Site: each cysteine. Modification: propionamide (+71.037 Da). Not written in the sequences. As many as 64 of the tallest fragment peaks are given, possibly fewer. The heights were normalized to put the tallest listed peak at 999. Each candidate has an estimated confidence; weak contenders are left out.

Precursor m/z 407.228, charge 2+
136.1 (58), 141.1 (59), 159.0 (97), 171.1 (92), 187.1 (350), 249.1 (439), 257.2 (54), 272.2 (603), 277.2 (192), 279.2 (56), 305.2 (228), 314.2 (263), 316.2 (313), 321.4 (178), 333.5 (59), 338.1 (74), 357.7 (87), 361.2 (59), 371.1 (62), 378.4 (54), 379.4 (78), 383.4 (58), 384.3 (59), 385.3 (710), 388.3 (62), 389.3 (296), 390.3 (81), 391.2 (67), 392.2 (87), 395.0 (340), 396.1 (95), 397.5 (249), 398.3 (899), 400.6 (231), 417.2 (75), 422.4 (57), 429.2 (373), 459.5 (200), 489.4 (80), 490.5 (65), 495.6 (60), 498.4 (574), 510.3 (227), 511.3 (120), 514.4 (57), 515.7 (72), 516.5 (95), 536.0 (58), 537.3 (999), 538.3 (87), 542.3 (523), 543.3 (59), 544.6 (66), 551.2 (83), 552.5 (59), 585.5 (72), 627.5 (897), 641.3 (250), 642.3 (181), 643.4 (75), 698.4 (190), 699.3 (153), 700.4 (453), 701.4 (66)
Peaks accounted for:
272.2	y2 +PR
385.3	y3 +L
498.4	y4 +L
627.5	y5 +E
314.2	y5++
187.1	b2 +GE
316.2	b3 +E
429.2	b4 +L
542.3	b5 +L
514.4	a5
398.3	p-H2O++
543.3	b5 isotope
Possible identities:
1. GEELLPR, almost certain, 98%
Modifications: none | Elemental formula: C35H60N10O12 | Theoretical neutral mass: 812.4392 Da | Intensity explained: 43% | Bonds covered: 4 of 6 | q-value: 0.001 | Neutral mass: 812.441 Da | Residues whose order the peaks leave open: G1-E2, P6-R7

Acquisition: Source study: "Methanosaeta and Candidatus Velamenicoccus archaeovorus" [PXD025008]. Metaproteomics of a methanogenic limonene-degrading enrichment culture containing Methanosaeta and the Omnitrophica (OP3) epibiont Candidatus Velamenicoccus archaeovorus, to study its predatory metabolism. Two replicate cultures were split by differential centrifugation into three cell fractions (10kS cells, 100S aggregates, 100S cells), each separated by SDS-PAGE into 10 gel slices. Conditions of this sample: run type: fraction series; organism: Methanosaeta and Candidatus Velamenicoccus archaeovorus (enrichment culture); material: cells; medium: methanogenic medium with limonene as carbon source; extract: 10 000 S pellet (10kS cells); fraction: gel slice 02. Protease for the digest: trypsin. Recorded with CID fragmentation (instrument: LTQ Orbitrap Velos). Expect fragment mass errors of up to 0.5 m/z.